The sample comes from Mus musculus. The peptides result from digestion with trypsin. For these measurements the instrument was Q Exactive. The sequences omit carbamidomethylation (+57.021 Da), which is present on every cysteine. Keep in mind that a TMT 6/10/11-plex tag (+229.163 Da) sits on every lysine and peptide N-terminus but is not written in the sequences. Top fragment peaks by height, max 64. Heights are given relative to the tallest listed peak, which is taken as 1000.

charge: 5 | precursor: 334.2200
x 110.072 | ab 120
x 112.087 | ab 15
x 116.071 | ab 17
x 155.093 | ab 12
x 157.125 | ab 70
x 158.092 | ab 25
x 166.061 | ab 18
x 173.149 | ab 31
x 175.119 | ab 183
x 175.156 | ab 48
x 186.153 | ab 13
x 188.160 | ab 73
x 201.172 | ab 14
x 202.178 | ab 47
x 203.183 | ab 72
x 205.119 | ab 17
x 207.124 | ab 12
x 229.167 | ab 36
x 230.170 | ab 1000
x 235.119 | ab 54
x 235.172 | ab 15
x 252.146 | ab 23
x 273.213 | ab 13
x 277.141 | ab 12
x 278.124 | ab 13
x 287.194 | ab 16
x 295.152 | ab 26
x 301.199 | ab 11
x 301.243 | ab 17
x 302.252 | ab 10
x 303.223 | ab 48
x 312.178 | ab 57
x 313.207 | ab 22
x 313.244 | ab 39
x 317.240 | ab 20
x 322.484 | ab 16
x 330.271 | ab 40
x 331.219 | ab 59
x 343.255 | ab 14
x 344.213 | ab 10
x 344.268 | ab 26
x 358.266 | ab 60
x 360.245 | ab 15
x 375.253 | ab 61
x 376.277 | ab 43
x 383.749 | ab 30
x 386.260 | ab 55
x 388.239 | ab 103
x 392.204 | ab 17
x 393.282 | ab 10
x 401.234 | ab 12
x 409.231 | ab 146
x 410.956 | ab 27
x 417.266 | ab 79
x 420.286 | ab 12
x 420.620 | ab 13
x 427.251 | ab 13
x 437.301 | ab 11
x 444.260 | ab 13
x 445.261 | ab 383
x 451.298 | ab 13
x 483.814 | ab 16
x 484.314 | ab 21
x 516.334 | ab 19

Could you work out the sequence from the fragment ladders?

Precursor at m/z 334.2200 and 5+, hence neutral mass 1666.064 Da.

y-ion ladder, read starting at the C-terminus, from H2O plus a proton (19.018):
y1 175.119: +156.101 = R
y2 312.178: +137.059 = H
y3 409.231: +97.053 = P
Subtract the last y ion from the whole peptide (MH+): 1257.84 = unidentified residues

b ladder, read from the N-terminal end, beginning with a proton (1.007):
b1 331.219: +330.212 = T with the terminal +229.16
b2 388.239: +57.020 = G
b3 445.261: +57.022 = G

The complement of y 409.231 lies 813.59 from b 445.261: unidentified residues

These steps get as far as TGG<gap 813.59>PHR, leaving the gaps open.

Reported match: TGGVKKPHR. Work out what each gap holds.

The gap of 813.59 is VK(+229.16)K(+229.16), calculated 813.584.
Whole peptide: calculated 1666.061 Da, measured 1666.064.

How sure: 0.99
Fragment annotation:
y1+	175.119
y2+	312.178
y3+	409.231
y3++	205.119
y4++	383.749
y5+++	375.253
b1+	331.219
b2+	388.239
b3+	445.261
b5++	451.298
b6+++	420.286
y1-NH3+	158.092
y2-NH3+	295.152
y3-NH3+	392.204
b3-H2O+	427.251
a1+	303.223
a2+	360.245
a3+	417.266
imm(H)	110.072
imm(R-NH3)	112.087
tag ion	230.170
b6+++ iso1	420.620